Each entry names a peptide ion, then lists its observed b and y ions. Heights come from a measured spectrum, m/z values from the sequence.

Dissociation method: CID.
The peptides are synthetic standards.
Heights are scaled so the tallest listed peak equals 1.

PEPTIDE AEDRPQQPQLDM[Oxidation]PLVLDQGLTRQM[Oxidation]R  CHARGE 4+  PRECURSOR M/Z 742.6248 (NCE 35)
349.167 : 0.020 [b6^2]
354.185 : 0.020 [y5^2]
413.196 : 0.190 [b7^2]
461.723 : 0.040 [b8^2]
472.215 : 0.050 [b4]
482.601 : 0.010 [y12^3]
503.267 : 0.050 [y8^2]
514.952 : 0.070 [y13^3]
525.752 : 0.090 [b9^2]
560.780 : 0.030 [y9^2]
563.964 : 0.090 [y14^3]
569.268 : 0.050 [b5]
582.294 : 0.200 [b10^2]
602.306 : 0.030 [y15^3]
606.314 : 0.020 [y4]
617.322 : 0.100 [y10^2]
639.807 : 0.140 [b11^2]
666.856 : 0.080 [y11^2]
682.687 : 0.030 [y17^3]
697.326 : 0.100 [b6]
707.362 : 0.070 [y5]
713.325 : 0.280 [b12^2]
715.038 : 1.000 [y18^3]
723.398 : 0.070 [y12^2]
757.724 : 0.010 [y19^3]
761.851 : 0.010 [b13^2]
771.925 : 0.630 [y13^2]
800.411 : 0.020 [y20^3]
818.393 : 0.030 [b14^2]
820.446 : 0.010 [y6]
825.385 : 0.520 [b7]
832.761 : 0.070 [y21^3]
840.095 : 0.010 [b22^3]
845.442 : 0.210 [y14^2]
867.928 : 0.030 [b15^2]
877.467 : 0.020 [y7]
882.782 : 0.020 [b23^3]
884.795 : 0.050 [y22^3]
902.956 : 0.440 [y15^2]
922.438 : 0.010 [b8]
923.137 : 0.270 [y23^3]
924.470 : 0.120 [b16^2]
959.498 : 0.380 [y16^2]
966.152 : 0.030 [y24^3]
981.983 : 0.020 [b17^2]
1005.526 : 0.040 [y8]
1023.527 : 0.040 [y17^2]
1046.012 : 0.010 [b18^2]
1050.496 : 0.050 [b9]
1072.054 : 0.420 [y18^2]
1074.523 : 0.040 [b19^2]
1163.580 : 0.020 [b10]
1278.607 : 0.020 [b11]
1425.643 : 0.010 [b12]

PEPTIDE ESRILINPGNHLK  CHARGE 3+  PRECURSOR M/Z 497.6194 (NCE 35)
147.113 : 0.040 [y1]
187.095 : 0.020 [b3^2]
199.132 : 0.030 [y3^2]
217.082 : 0.060 [b2]
243.637 : 0.030 [b4^2]
256.153 : 0.050 [y4^2]
260.197 : 0.090 [y2]
284.664 : 0.020 [y5^2]
300.179 : 0.050 [b5^2]
333.190 : 0.480 [y6^2]
356.721 : 0.090 [b6^2]
373.183 : 0.080 [b3]
390.212 : 0.380 [y7^2]
397.256 : 0.030 [y3]
413.743 : 0.100 [b7^2]
446.754 : 0.110 [y8^2]
462.269 : 0.410 [b8^2]
486.267 : 0.730 [b4]
490.780 : 0.070 [b9^2]
503.296 : 0.080 [y9^2]
511.299 : 0.050 [y4]
547.801 : 0.050 [b10^2]
559.838 : 0.260 [y10^2]
568.320 : 0.150 [y5]
599.351 : 1.000 [b5]
616.331 : 0.320 [b11^2]
637.888 : 0.170 [y11^2]
665.373 : 0.790 [y6]
672.873 : 0.210 [b12^2]
681.404 : 0.170 [y12^2]
712.435 : 0.450 [b6]
779.416 : 0.240 [y7]
826.478 : 0.220 [b7]
892.500 : 0.020 [y8]

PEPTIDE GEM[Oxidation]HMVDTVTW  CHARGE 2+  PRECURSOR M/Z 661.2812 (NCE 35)
205.097 : 0.160 [y1]
306.145 : 0.690 [y2]
405.213 : 0.060 [y3]
459.178 : 0.040 [b8^2]
471.166 : 0.010 [b4]
494.731 : 0.040 [y8^2]
506.261 : 0.030 [y4]
508.712 : 0.090 [b9^2]
559.236 : 0.470 [b10^2]
568.249 : 0.060 [y9^2]
602.206 : 0.030 [b5]
621.288 : 0.060 [y5]
632.770 : 0.040 [y10^2]
701.275 : 0.080 [b6]
720.356 : 0.020 [y6]
816.302 : 0.100 [b7]
917.349 : 0.130 [b8]
988.456 : 0.040 [y8]
1016.418 : 1.000 [b9]
1117.465 : 0.440 [b10]

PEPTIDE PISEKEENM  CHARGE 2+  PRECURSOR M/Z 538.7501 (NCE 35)
211.144 : 0.200 [b2]
264.101 : 0.040 [y2]
298.176 : 0.040 [b3]
407.203 : 0.020 [b7^2]
427.219 : 0.060 [b4]
464.225 : 0.180 [b8^2]
490.224 : 0.010 [y8^2]
555.314 : 0.030 [b5]
650.281 : 0.060 [y5]
684.356 : 0.020 [b6]
779.324 : 0.050 [y6]
813.399 : 0.100 [b7]
866.356 : 1.000 [y7]
927.442 : 0.080 [b8]
979.440 : 0.060 [y8]

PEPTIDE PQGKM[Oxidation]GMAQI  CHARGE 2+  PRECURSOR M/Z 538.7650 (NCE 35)
226.119 : 0.392 [b2]
260.160 : 0.093 [y2]
283.140 : 0.093 [b3]
331.198 : 0.113 [y3]
373.670 : 0.031 [b7^2]
397.699 : 0.021 [y7^2]
409.188 : 0.041 [b8^2]
411.235 : 0.165 [b4]
426.209 : 0.103 [y8^2]
473.218 : 0.979 [b9^2]
490.239 : 0.206 [y9^2]
519.260 : 0.031 [y5]
666.295 : 0.103 [y6]
746.332 : 0.206 [b7]
794.390 : 0.062 [y7]
817.370 : 0.175 [b8]
851.411 : 1.000 [y8]
945.428 : 0.031 [b9]
979.470 : 0.103 [y9]

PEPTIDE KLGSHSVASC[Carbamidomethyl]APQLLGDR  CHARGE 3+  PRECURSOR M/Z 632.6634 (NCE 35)
230.629 : 0.020 [y4^2]
290.146 : 0.010 [y2]
299.208 : 0.020 [b3]
305.669 : 0.010 [b6^2]
347.167 : 0.230 [y3]
355.203 : 0.030 [b7^2]
386.240 : 0.040 [b4]
390.722 : 0.060 [b8^2]
399.727 : 0.600 [y7^2]
434.238 : 0.080 [b9^2]
435.246 : 0.080 [y8^2]
460.251 : 0.250 [y4]
514.253 : 0.220 [b10^2]
515.261 : 0.070 [y9^2]
523.299 : 0.040 [b5]
549.772 : 0.760 [b11^2]
558.777 : 0.060 [y10^2]
573.336 : 0.200 [y5]
594.296 : 0.060 [y11^2]
598.298 : 0.050 [b12^2]
610.331 : 0.030 [b6]
662.327 : 0.140 [b13^2]
701.394 : 0.080 [y6]
709.399 : 0.070 [b7]
718.869 : 0.290 [b14^2]
755.875 : 0.010 [y14^2]
775.411 : 0.430 [b15^2]
780.436 : 0.090 [b8]
798.447 : 1.000 [y7]
799.391 : 0.360 [y15^2]
803.922 : 0.050 [b16^2]
827.902 : 0.070 [y16^2]
861.436 : 0.070 [b17^2]
867.468 : 0.050 [b9]
869.484 : 0.190 [y8]
884.444 : 0.130 [y17^2]
1027.499 : 0.040 [b10]
1029.515 : 0.050 [y9]
1098.536 : 0.250 [b11]
1116.547 : 0.040 [y10]
1187.584 : 0.030 [y11]

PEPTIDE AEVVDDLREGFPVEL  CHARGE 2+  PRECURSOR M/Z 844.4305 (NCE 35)
261.145 : 0.010 [y2]
300.155 : 0.010 [b3]
457.266 : 0.430 [y4]
473.753 : 0.010 [y8^2]
604.334 : 0.090 [y5]
616.301 : 0.010 [b11^2]
629.278 : 0.010 [b6]
661.356 : 0.020 [y6]
664.828 : 0.050 [b12^2]
694.856 : 0.010 [y12^2]
714.362 : 0.040 [b13^2]
742.362 : 0.030 [b7]
744.391 : 0.010 [y13^2]
778.883 : 0.240 [b14^2]
790.398 : 0.060 [y7]
898.463 : 0.100 [b8]
946.499 : 0.060 [y8]
1027.505 : 0.060 [b9]
1059.583 : 0.020 [y9]
1084.527 : 0.150 [b10]
1174.610 : 0.020 [y10]
1231.595 : 1.000 [b11]
1289.637 : 0.040 [y11]
1388.706 : 0.020 [y12]
1427.717 : 0.090 [b13]